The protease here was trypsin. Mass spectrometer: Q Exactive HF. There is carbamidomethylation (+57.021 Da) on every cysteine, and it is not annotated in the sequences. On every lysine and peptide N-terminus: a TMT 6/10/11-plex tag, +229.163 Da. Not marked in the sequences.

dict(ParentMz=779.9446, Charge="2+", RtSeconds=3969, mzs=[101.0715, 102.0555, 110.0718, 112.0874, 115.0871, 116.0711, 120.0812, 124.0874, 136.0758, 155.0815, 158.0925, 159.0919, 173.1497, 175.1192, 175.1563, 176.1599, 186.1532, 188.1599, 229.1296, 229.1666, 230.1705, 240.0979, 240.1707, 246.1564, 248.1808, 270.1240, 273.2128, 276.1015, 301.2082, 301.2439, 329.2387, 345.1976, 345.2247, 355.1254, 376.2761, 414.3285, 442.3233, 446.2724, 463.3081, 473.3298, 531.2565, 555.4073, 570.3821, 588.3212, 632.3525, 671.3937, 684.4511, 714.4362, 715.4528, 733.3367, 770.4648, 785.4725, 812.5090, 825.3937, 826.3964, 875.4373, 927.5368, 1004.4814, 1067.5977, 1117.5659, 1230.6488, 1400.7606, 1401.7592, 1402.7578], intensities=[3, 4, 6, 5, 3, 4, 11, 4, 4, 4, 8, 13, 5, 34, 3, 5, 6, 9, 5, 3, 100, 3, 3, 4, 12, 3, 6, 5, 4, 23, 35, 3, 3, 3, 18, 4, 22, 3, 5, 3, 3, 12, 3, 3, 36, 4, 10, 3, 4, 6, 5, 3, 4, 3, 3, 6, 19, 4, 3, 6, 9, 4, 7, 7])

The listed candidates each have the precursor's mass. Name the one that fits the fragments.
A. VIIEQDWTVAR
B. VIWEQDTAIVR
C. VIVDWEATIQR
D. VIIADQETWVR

Final answer: A, VIIEQDWTVAR. b and y ion matches: 15 for A, 5 for B, 5 for C and 7 for D.

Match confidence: 0.99
Peak assignments: 230.1705 cleaved tag, 632.3525 y5, 329.2387 b1, 175.1192 y1, 301.2439 a1, 442.3233 b2, 927.5368 b6, 159.0919 Imm-W, 555.4073 b3, 684.4511 b4, 1230.6488 y10, 158.0925 y1-NH3, 875.4373 y7, 1117.5659 y9, 229.1296 y2-NH3, 112.0874 Imm-R-NH3, 1004.4814 y8, 102.0555 Imm-E, 414.3285 a2, 812.5090 b5, 246.1564 y2, 101.0715 Imm-Q, 446.2724 y4, 345.2247 y3